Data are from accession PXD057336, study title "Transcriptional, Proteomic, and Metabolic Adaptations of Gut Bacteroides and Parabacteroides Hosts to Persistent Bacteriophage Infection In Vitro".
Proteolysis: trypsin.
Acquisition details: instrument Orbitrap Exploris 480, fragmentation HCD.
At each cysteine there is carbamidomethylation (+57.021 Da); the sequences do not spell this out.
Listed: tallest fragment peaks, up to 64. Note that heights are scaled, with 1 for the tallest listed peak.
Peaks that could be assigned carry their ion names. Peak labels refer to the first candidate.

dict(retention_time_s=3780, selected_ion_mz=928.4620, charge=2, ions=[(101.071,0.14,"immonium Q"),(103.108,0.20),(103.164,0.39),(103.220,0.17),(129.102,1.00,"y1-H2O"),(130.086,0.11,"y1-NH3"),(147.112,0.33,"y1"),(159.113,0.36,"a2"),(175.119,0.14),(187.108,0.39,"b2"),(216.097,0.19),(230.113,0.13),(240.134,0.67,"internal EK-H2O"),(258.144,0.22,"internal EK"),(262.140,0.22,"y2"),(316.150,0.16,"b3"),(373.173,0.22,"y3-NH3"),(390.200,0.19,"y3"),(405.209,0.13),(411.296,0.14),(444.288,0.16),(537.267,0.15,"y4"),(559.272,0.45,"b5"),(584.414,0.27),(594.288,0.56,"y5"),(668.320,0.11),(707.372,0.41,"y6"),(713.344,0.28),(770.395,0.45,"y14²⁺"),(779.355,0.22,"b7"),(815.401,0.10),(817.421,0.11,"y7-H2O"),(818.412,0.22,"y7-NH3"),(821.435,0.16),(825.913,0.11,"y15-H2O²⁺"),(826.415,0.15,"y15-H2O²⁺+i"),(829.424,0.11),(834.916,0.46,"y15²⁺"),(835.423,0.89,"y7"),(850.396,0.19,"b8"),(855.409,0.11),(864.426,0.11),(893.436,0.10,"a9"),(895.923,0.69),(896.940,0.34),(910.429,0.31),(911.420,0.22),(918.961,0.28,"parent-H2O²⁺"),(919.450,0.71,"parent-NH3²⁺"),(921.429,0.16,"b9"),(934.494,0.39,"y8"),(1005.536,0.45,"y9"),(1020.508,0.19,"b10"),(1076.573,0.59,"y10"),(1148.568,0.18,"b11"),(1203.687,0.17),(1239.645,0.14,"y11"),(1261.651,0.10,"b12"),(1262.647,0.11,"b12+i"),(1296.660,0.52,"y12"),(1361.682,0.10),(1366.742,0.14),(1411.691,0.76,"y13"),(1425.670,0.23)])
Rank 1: SVEKDGYAAVQLGFQDK selected as M+1
Probability correct: 90%
Competing matches: none
PTMs: none
Calculated mass: 1853.9159 Da
Intensity explained: 72%
Backbone bonds with an ion: 15 of 16
Neutral mass: 1854.909 Da (M+1 peak)
Order taken from the database: S1-V2